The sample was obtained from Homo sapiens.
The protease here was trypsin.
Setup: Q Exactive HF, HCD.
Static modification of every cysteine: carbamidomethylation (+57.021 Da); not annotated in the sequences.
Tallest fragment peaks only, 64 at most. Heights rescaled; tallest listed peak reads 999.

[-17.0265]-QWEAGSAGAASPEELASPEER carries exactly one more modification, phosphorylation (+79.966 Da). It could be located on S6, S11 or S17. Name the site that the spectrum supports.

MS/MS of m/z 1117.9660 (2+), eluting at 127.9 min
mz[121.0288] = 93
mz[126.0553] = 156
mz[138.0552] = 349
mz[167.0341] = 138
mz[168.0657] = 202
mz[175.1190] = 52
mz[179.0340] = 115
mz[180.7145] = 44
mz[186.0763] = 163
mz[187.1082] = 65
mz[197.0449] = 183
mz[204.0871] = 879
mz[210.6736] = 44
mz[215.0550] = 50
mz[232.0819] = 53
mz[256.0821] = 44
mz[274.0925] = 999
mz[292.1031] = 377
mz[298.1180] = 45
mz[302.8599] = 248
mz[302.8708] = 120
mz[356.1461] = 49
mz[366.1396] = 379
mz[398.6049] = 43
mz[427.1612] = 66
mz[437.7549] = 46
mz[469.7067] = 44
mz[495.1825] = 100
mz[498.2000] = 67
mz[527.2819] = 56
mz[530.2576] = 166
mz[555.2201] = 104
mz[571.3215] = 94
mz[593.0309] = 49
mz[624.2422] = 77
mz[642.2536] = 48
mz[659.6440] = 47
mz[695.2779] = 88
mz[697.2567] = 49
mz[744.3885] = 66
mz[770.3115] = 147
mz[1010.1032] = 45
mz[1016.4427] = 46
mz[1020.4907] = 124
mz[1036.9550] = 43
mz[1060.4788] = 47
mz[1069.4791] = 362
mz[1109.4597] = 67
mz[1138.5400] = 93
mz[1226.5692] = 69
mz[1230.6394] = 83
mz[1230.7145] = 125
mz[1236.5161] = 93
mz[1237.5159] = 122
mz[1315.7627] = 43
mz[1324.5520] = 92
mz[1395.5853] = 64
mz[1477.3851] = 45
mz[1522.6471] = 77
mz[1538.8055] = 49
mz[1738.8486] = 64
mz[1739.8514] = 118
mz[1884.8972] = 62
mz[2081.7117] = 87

The modification is assigned to S17: [-17.0265]-QWEAGSAGAASPEELAS[+79.9663]PEER. Checked against y5 at 697.2567 and y10 at 1236.5161: S17 fits, no fit for S11. Putting the modification on S17 matches b8 at 770.3115, y10 at 1236.5161 and y14 at 1522.6471; putting it on S6 does not.

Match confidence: 99%
Fragment annotation: [(175.1190, "y1"), (298.1180, "b2"), (427.1612, "b3"), (498.2000, "b4"), (530.2576, "y4"), (555.2201, "b5"), (624.2422, "b6-18"), (642.2536, "b6"), (695.2779, "b7-18"), (697.2567, "y5"), (770.3115, "b8"), (1109.4597, "prec-17(2+)"), (1138.5400, "y10-98"), (1236.5161, "y10"), (1237.5159, "y10 iso1"), (1522.6471, "y14")]